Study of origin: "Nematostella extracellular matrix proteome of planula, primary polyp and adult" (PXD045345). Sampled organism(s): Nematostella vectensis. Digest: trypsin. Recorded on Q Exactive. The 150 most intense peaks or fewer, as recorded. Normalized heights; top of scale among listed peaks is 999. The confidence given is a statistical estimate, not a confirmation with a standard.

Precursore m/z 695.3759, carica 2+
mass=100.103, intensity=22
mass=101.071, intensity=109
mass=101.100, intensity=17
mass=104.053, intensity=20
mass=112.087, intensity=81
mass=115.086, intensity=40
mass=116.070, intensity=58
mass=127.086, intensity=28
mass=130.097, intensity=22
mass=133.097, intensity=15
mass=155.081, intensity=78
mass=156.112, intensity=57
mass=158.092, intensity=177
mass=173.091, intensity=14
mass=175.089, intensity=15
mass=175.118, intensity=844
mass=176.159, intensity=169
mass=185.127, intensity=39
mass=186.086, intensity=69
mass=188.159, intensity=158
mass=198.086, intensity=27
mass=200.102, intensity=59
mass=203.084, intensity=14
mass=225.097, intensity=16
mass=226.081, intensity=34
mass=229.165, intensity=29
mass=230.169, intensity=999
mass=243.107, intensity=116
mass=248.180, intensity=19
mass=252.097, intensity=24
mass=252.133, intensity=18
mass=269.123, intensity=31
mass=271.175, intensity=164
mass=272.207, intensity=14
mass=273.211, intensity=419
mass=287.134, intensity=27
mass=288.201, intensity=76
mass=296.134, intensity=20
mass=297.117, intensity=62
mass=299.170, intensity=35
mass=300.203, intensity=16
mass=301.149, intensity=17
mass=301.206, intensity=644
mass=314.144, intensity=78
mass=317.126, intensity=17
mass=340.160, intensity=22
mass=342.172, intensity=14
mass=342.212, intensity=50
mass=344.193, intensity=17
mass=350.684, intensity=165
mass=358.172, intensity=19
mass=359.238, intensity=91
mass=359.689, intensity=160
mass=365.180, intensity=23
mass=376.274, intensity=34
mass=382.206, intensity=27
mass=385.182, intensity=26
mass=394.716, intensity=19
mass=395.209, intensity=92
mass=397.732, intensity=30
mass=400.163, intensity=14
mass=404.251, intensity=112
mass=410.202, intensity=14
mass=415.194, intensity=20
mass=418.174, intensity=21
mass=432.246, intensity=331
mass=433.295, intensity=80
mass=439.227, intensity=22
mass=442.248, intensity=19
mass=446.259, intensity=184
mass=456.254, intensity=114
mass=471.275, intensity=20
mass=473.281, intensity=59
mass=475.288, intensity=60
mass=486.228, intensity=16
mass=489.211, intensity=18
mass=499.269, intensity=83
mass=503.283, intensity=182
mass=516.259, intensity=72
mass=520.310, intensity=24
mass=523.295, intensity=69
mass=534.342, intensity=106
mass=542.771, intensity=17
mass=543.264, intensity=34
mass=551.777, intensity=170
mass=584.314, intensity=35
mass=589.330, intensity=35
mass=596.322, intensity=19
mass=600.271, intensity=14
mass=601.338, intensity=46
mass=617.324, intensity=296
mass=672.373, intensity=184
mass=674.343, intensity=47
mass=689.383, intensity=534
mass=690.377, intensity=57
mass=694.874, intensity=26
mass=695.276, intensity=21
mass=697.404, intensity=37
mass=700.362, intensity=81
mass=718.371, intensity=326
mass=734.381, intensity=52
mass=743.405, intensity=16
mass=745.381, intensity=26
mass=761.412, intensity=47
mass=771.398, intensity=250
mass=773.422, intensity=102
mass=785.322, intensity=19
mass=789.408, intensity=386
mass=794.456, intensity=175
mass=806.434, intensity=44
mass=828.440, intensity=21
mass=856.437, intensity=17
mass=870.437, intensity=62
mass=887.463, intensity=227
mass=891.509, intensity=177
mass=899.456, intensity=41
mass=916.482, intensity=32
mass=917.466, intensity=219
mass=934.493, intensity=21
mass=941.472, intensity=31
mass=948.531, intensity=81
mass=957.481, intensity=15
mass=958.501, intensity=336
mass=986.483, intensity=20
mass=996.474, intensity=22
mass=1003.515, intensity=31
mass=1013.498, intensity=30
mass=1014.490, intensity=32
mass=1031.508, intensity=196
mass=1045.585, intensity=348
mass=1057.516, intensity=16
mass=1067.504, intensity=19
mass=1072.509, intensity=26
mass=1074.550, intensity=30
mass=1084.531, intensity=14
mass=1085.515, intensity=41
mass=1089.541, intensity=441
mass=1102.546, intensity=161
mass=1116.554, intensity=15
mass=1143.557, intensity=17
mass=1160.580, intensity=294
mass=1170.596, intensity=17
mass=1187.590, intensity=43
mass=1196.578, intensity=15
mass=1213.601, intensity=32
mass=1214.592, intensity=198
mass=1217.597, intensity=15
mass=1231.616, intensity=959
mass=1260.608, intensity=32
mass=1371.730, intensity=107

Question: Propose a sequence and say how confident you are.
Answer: [TMT6plex]-AMANTAQNALR, 99%

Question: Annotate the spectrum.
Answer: 101.071 is imm(Q), 104.053 is imm(M), 112.087 is imm(R-NH3), 155.081 is internal TA-H2O, 158.092 is y1-NH3, 173.091 is internal TA, 175.089 is internal MA-CO, 175.118 is y1, 185.127 is internal AL, 186.086 is internal AN, 200.102 is internal AQ, 203.084 is internal MA, 230.169 is tag ion, 243.107 is internal QN, 269.123 is internal ANT-H2O, 271.175 is y2-NH3, 273.211 is a1, 287.134 is internal ANT, 288.201 is y2, 299.170 is internal NAL, 301.149 is internal TAQ, 301.206 is b1, 314.144 is internal AQN, 317.126 is internal MAN, 342.212 is y3-NH3, 358.172 is internal ANTA, 359.238 is y3, 385.182 is internal AQNA, 404.251 is a2, 415.194 is internal NTAQ, 418.174 is internal MANT, 432.246 is b2, 456.254 is y4-NH3, 473.281 is y4, 475.288 is a3, 503.283 is b3, 584.314 is y5-NH3, 589.330 is a4, 601.338 is y5, 617.324 is b4, 672.373 is y6, 690.377 is a5, 700.362 is b5-H2O, 718.371 is b5, 761.412 is a6, 771.398 is b6-H2O, 773.422 is y7, 789.408 is b6, 870.437 is y8-NH3, 887.463 is y8, 899.456 is b7-H2O, 917.466 is b7, 941.472 is y9-NH3, 958.501 is y9, 1003.515 is a8, 1013.498 is b8-H2O, 1014.490 is b8-NH3, 1031.508 is b8, 1072.509 is y10-NH3, 1074.550 is a9, 1084.531 is b9-H2O, 1085.515 is b9-NH3, 1089.541 is y10, 1102.546 is b9

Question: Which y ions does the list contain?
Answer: y1, y2, y3, y4, y5, y6, y7, y8, y9 and y10.

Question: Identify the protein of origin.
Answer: UMOD/GP2/OIT3-like D8C domain-containing protein (NEMVEDRAFT_v1g239786, A7RPI5), residues 59 to 69 (not unique: other genes encoding it, 3).

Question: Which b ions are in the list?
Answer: b1, b2, b3, b4, b5, b6, b7, b8 and b9.